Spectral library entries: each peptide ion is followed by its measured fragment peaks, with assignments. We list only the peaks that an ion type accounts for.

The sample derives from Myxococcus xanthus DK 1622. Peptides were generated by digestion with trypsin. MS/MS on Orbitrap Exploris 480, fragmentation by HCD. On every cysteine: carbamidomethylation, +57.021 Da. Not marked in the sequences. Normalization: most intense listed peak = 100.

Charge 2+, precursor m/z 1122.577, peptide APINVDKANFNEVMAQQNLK
260.197	5	y2
325.188	8	internal PIN
374.241	15	y3
379.201	5	b4-NH3
396.223	16	b4
478.269	6	b5-NH3
495.292	26	b5
502.300	16	y4
610.322	25	b6
613.338	6	y5-NH3
630.361	12	y5
667.382	5	internal PINVDK
701.396	24	y6
738.416	18	b7
792.439	7	b8-NH3
809.453	24	b8
817.921	7	y14(2+)
832.438	31	y7
923.496	9	b9
924.965	8	y16(2+)
931.509	14	y8
981.995	28	y17(2+)
984.477	5	b18-NH3(2+)
992.982	7	b18(2+)
1038.543	5	y18(2+)
1041.011	7	b19-NH3(2+)
1049.527	15	b19(2+)
1060.550	8	y9
1070.556	16	b10
1087.054	14	y19(2+)
1113.587	36	prec-H2O(2+)
1114.068	100	prec-NH3(2+)
1174.590	21	y10
1184.618	6	b11
1313.658	13	b12
1321.665	14	y11
1412.729	15	b13
1435.701	32	y12
1506.746	39	y13
1543.753	16	b14
1614.804	12	b15
1634.831	19	y14
1742.865	10	b16
1749.872	33	y15
1848.935	8	y16
1870.890	7	b17
1962.947	6	y17
Est. probability: 0.99